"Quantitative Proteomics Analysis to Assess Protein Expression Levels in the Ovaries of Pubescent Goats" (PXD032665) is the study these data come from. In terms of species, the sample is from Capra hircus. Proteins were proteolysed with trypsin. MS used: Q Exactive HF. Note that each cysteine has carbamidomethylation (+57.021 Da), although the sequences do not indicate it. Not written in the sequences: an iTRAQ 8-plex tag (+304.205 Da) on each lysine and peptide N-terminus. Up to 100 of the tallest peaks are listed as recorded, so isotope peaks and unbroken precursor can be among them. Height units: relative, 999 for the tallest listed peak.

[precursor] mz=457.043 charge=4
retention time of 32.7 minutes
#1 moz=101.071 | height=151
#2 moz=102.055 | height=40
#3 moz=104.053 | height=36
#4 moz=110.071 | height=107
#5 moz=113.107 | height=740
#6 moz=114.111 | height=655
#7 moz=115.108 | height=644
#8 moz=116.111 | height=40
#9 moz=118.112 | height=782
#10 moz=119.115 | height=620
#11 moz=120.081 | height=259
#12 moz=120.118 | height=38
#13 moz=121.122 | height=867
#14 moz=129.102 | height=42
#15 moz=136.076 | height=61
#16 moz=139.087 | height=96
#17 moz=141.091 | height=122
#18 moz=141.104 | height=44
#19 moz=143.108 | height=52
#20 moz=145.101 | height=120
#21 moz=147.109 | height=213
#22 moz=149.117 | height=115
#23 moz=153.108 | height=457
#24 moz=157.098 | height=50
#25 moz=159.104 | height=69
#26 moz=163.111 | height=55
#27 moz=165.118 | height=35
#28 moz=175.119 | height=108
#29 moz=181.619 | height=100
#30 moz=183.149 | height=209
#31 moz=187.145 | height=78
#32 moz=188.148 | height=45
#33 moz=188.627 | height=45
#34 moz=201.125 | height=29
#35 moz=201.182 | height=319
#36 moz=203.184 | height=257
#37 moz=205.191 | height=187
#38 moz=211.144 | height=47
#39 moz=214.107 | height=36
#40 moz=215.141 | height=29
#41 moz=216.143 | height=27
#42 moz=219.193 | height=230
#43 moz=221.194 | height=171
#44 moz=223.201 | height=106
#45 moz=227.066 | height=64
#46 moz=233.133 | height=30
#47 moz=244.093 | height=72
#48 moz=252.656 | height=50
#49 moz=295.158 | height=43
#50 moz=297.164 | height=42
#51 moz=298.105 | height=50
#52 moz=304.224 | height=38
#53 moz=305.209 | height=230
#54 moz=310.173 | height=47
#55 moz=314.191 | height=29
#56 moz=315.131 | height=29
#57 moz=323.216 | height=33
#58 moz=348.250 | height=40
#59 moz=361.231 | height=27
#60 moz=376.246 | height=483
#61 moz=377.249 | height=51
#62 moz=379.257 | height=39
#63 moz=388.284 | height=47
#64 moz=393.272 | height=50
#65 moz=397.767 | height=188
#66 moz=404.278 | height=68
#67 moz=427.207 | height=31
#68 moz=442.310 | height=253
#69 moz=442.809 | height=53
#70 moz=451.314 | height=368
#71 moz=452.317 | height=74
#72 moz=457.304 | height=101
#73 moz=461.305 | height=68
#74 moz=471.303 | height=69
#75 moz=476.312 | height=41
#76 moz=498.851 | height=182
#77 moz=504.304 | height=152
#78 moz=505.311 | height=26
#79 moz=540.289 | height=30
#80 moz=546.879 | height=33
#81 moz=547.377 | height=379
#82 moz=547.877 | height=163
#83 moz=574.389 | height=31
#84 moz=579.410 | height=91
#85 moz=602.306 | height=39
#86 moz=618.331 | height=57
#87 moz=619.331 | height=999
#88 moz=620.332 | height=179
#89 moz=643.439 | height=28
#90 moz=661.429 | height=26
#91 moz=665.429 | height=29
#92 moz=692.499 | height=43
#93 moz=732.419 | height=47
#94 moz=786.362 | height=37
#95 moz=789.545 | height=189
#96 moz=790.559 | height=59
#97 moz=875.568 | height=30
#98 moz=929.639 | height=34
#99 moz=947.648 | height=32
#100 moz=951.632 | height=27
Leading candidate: AQDLPLKK
Posterior probability: 99%
Elemental formula: C62[13C]21H145N20[15N]3O21
Calculated mass: 1824.1601 Da
Matched intensity: 58%
Bonds covered: 7 of 7
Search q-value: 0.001
Organism: Capra hircus
Measured neutral mass: 1824.143 Da
Peaks accounted for: Q immonium = 101.071, tag reporter = 113.107, tag reporter = 114.111, tag reporter = 115.108, tag reporter = 116.111, tag reporter = 118.112, tag reporter = 119.115, tag reporter = 120.118, tag reporter = 121.122, intact tag = 305.209, a1 = 348.250, b1 = 376.246, b1 isotope = 377.249, y2^2 = 442.310, y2^2 isotope = 442.809, y1 = 451.314, y1 isotope = 452.317, a2 = 476.312, y3^2 = 498.851, b2 = 504.304, b2 isotope = 505.311, y4^2 = 547.377, y4^2 isotope = 547.877, b3-NH3 = 602.306, b3 = 619.331, b3 isotope = 620.332, internal PLK = 643.439, y6^2 = 661.429, b4 = 732.419